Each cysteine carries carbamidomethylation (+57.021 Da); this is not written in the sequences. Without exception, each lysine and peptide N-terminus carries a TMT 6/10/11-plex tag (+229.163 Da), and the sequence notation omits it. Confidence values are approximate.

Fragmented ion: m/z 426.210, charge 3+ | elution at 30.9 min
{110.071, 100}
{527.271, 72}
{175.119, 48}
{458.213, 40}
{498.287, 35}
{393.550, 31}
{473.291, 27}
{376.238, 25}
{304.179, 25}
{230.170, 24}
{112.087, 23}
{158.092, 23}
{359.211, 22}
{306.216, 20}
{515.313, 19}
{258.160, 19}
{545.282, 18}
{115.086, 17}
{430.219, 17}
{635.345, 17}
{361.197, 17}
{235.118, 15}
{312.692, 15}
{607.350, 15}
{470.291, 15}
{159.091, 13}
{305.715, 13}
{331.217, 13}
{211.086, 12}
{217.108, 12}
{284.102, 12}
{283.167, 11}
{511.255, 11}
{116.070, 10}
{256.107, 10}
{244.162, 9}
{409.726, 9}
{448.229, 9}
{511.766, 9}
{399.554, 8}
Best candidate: ERHPS[Phospho]WR (0.99)
Modifications: phosphorylation on S5
Explained intensity: 60%
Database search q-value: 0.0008
Source protein: Eukaryotic translation initiation factor 4B (EIF4B, P23588)
Residues: 402-408
Peak labels: 110.07 [imm(H)], 112.09 [imm(R-17)], 158.09 [y1-17], 159.09 [imm(W)], 175.12 [y1], 230.17 [cleaved tag], 235.12 [int(HP)], 258.16 [b2^2], 331.22 [a1], 359.21 [b1], 361.20 [y2], 393.55 [p-98^3], 409.73 [b5-98^2], 430.22 [y3-98], 498.29 [b2-17], 515.31 [b2], 527.27 [y4-98], 635.35 [b3-17]

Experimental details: The biological material was derived from Homo sapiens. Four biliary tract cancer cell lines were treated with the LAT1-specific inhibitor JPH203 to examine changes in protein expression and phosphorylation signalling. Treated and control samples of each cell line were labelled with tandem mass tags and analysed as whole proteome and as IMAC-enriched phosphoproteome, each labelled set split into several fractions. Recorded for this sample: strain: KKU-100; material: biliary tract cancer cells; extract: IMAC phosphopeptide enrichment. The protein sample was treated with trypsin for digestion. Tandem mass spectra were obtained on Q Exactive.